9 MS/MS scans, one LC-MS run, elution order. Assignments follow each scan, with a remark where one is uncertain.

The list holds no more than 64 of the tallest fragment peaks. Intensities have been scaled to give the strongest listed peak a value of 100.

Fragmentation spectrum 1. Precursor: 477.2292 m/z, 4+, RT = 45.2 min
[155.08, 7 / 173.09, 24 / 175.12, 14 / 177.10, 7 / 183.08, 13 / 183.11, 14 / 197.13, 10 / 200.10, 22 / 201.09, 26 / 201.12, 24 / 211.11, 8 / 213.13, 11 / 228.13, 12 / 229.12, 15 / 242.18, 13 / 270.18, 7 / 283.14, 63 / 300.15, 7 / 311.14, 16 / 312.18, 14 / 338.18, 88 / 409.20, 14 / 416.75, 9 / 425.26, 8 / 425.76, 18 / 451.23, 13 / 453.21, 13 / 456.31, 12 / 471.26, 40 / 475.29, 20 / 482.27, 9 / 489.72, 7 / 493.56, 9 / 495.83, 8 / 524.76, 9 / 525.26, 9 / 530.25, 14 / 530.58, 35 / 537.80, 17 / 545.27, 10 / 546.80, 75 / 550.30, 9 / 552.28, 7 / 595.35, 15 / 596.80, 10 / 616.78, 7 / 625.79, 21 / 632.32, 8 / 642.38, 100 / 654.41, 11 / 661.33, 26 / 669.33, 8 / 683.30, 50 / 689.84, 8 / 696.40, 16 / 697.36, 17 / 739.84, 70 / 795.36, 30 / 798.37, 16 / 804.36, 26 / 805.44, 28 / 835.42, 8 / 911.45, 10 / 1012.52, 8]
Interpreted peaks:
* 175.12 = y1
* 183.08 = b2-NH3
* 200.10 = b2
* 213.13 = y3(2+)
* 312.18 = y2
* 425.26 = y3
* 453.21 = SDHL internal
* 493.56 = y12(3+)
* 524.76 = y8(2+)
* 525.26 = y8(2+) isotope
* 616.78 = y10-H2O(2+)
* 625.79 = y10(2+)
* 669.33 = y5
* 683.30 = y11(2+)
* 739.84 = y12(2+)
* 795.36 = y13-H2O(2+)
* 798.37 = y6
* 804.36 = y13(2+)
* 911.45 = y7
Peptide call: AQVQ[Deamidated]LDSDHLEEDIHR - 60%; AQ[Deamidated]VQLDSDHLEEDIHR - 35%

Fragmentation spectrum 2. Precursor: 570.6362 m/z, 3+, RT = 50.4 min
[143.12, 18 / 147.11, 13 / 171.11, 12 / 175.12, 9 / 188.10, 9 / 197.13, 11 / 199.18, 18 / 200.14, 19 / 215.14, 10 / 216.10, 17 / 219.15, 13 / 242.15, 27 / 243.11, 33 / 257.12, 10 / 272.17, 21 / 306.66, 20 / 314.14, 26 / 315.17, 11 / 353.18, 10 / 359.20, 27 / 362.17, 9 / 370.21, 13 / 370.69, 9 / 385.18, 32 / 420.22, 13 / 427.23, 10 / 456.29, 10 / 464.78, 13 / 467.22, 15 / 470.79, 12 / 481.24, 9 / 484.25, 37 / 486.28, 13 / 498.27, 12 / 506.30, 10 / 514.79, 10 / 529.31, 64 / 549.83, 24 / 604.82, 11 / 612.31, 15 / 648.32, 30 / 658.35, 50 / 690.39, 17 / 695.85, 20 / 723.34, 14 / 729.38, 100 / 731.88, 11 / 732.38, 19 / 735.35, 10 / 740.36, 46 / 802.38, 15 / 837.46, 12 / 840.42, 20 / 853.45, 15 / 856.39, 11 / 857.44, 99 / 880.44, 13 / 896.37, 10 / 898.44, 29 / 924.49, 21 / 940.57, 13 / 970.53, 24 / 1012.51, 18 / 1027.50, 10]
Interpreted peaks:
* 143.12 = AV-CO internal
* 171.11 = AV internal
* 175.12 = y1
* 242.15 = QL internal
* 243.11 = b2
* 257.12 = QQ internal
* 272.17 = y2
* 314.14 = b3
* 359.20 = y3
* 370.21 = QQL internal
* 385.18 = b4
* 420.22 = y8-H2O(2+)
* 427.23 = AVQQ internal
* 467.22 = b5-NH3
* 484.25 = b5
* 498.27 = QQLQ internal
* 529.31 = y5
* 604.82 = y11-H2O(2+)
* 612.31 = b6
* 658.35 = y6
* 723.34 = b7-NH3
* 729.38 = y7
* 740.36 = b7
* 840.42 = y8-NH3
* 853.45 = b8
* 857.44 = y8
* 970.53 = y9
Peptide call: [Carbamidomethyl]-GQAAVQQLQAEGLSPR - 60%

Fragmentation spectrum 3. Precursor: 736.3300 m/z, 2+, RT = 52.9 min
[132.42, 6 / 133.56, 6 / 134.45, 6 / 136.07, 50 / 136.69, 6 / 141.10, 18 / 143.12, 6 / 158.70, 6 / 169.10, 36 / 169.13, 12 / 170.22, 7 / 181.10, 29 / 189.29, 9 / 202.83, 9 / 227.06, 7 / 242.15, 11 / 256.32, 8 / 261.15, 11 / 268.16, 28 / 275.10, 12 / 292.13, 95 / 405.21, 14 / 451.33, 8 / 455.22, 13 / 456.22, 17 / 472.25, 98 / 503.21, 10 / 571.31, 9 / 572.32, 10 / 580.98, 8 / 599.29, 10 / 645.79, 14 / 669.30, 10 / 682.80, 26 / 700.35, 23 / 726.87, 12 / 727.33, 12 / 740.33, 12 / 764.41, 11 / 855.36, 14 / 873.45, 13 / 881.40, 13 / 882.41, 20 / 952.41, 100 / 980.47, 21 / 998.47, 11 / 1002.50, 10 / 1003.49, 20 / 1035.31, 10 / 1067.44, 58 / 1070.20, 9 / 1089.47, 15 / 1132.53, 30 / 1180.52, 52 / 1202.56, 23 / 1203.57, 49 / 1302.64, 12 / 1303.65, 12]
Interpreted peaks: none made
Peptide call: none found

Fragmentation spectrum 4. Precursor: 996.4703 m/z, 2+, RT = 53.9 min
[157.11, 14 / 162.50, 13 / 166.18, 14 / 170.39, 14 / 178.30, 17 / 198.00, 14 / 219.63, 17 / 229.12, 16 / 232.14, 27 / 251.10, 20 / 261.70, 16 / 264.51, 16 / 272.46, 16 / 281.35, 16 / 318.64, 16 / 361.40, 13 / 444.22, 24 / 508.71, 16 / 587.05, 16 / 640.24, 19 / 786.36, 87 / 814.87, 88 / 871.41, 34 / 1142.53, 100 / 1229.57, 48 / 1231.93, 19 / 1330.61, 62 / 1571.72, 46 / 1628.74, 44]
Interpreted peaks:
* 157.11 = y1-H2O
* 232.14 = y2
* 251.10 = b2
* 444.22 = y4
* 786.36 = y16(2+)
* 814.87 = y17(2+)
* 871.41 = y18(2+)
* 1142.53 = y11
* 1229.57 = y12
* 1330.61 = y13
* 1571.72 = y16
* 1628.74 = y17
Peptide call: SYLGPGSTSPLETSGNPN[Deamidated]GR - 90%

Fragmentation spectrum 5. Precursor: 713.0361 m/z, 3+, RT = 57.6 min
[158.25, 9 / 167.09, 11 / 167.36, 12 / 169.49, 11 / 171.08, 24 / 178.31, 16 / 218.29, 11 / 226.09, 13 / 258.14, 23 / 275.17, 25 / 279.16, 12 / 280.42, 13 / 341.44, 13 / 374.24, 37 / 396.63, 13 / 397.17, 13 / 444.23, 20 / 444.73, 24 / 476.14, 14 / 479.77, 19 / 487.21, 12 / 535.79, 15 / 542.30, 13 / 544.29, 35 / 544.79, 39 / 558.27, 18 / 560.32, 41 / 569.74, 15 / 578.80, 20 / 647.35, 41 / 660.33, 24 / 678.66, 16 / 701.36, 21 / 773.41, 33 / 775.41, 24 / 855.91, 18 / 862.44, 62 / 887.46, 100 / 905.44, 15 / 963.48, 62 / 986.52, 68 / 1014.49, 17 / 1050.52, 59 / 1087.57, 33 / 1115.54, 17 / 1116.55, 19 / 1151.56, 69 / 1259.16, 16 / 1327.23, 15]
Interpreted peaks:
* 258.14 = y2-NH3
* 275.17 = y2
* 374.24 = y3
* 444.23 = b8(2+)
* 544.29 = b10(2+)
* 544.79 = b10(2+) isotope
* 560.32 = y4
* 578.80 = b11-H2O(2+)
* 647.35 = y5
* 660.33 = b5
* 773.41 = b6
* 775.41 = y6
* 862.44 = y7
* 887.46 = b8
* 963.48 = y8
* 986.52 = b9
* 1050.52 = y9
* 1087.57 = b10
* 1151.56 = y10
Peptide call: [Carbamidomethyl]-KPTEFIGGVTSTSQSWVQK - 50%; K[Carbamidomethyl]PTEFIGGVTSTSQSWVQK - 10%; KPTE[Carbamidomethyl]FIGGVTSTSQSWVQK - 5%

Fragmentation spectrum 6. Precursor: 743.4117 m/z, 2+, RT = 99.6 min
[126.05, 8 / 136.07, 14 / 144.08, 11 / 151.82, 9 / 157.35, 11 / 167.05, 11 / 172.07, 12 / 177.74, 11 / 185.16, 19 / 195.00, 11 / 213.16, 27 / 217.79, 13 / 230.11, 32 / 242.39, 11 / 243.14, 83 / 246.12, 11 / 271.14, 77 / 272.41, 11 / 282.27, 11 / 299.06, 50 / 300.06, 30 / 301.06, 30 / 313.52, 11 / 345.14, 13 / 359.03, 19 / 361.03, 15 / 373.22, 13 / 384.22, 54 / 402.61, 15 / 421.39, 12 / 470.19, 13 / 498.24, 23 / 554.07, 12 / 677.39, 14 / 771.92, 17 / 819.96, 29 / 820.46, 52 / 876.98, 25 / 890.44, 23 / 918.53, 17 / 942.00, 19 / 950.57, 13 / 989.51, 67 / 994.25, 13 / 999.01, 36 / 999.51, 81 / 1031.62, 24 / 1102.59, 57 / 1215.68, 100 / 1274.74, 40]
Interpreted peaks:
* 144.08 = a1
* 172.07 = b1
* 243.14 = a2
* 271.14 = b2
* 384.22 = b3
* 890.44 = y8
* 989.51 = y9
* 1102.59 = y10
* 1215.68 = y11
Peptide call: [Carbamidomethyl]-NVLIVEDIIDTGK - 35%

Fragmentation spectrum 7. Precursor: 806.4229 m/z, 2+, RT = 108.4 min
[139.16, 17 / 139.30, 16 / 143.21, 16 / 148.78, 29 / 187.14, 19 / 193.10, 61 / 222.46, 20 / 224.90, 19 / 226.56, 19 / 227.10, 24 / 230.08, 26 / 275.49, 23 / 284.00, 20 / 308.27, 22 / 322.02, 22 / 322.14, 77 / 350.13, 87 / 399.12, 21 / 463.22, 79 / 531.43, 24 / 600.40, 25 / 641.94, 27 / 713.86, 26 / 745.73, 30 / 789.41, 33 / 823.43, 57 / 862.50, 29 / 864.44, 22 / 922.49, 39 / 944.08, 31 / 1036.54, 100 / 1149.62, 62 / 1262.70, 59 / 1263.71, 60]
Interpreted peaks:
* 193.10 = a1
* 322.14 = a2
* 350.13 = b2
* 463.22 = b3
* 789.41 = b6
* 823.43 = y7
* 922.49 = y8
* 1036.54 = y9
* 1149.62 = y10
* 1262.70 = y11
* 1263.71 = y11 isotope
Peptide call: [Carbamidomethyl]-YELLNVLEFTSAR - 30%; YE[Carbamidomethyl]LLNVLEFTSAR - 5%

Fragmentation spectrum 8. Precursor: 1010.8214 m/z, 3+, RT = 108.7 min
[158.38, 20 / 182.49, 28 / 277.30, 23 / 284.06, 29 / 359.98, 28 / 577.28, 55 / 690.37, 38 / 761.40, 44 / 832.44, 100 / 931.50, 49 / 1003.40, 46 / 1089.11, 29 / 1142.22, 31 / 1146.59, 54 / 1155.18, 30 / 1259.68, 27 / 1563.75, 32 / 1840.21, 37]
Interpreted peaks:
* 577.28 = y5
* 690.37 = y6
* 761.40 = y7
* 832.44 = y8
* 931.50 = y9
* 1003.40 = b10
* 1146.59 = y11
* 1259.68 = y12
Peptide call: SYSSSSGSLM[Oxidation]PSLENLDLSQVAAISN[Deamidated]DLK - 85%

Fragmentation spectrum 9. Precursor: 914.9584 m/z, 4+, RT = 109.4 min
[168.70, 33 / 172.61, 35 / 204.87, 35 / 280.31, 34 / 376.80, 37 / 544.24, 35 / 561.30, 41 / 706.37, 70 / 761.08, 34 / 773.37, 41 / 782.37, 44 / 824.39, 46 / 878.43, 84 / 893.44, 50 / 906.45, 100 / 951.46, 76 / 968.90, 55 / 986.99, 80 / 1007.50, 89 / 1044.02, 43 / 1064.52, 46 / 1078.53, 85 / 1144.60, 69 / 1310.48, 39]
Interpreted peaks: none made
Peptide call: no confident match

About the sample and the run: The sample under study is from Homo sapiens. Protease for the digest: trypsin. Mass spectrometer Orbitrap Fusion Lumos, fragmentation HCD.